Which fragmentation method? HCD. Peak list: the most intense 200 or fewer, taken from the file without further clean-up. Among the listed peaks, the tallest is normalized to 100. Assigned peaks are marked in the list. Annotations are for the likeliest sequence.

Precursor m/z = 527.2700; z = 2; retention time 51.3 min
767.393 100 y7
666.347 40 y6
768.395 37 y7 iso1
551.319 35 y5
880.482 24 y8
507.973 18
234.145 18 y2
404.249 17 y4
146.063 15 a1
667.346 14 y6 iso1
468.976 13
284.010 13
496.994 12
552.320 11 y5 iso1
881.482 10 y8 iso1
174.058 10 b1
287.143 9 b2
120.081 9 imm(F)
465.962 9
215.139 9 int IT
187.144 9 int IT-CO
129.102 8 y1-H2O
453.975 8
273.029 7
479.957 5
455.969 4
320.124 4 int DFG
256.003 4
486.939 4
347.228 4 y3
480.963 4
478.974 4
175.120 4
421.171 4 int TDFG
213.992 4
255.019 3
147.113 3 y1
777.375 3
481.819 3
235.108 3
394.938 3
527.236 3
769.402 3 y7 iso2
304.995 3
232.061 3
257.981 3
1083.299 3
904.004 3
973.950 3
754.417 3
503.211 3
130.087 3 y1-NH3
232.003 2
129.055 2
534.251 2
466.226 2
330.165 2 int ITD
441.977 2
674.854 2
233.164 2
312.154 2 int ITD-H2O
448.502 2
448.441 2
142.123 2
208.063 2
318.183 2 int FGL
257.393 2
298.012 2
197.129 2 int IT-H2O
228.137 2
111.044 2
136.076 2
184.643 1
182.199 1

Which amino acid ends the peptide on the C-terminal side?
The residue is lysine (K).

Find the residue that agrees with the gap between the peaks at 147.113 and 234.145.
The difference is 87.032, which corresponds to serine (S), residue mass 87.032.

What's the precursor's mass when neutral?
Take the m/z, subtract 1.00728, multiply what remains by 2, and you get 1052.525 Da.

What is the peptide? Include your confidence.
1) (ac)-MITDFGLSK: 0.99